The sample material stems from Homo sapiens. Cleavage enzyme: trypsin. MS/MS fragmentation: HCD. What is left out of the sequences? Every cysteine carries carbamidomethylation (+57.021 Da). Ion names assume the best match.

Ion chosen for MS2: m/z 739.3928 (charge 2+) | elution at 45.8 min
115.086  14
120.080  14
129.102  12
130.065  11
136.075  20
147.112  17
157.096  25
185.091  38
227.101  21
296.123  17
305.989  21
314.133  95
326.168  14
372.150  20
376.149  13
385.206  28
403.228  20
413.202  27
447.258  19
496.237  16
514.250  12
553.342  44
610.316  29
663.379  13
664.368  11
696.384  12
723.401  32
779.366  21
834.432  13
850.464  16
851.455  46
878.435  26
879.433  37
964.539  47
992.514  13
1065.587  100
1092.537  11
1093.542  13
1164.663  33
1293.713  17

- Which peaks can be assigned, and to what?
  147.112,y1
447.258,y4
610.316,y5
723.401,y6
851.455,y7
964.539,y8
1065.587,y9
1164.663,y10
1293.713,y11
185.091,b2
314.133,b3
413.202,b4
514.250,b5
129.102,y1-H2O
834.432,y7-NH3
296.123,b3-H2O
496.237,b5-H2O
850.464,b8-H2O
157.096,a2
385.206,a4
227.101,internal PE
326.168,internal PEV
136.075,imm Y

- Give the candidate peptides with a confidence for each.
  SPEVTLQLYNSVK, confident, 99%

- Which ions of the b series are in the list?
  b2, b3, b4 and b5.

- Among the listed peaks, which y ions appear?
  y1, y4, y5, y6, y7, y8, y9, y10 and y11.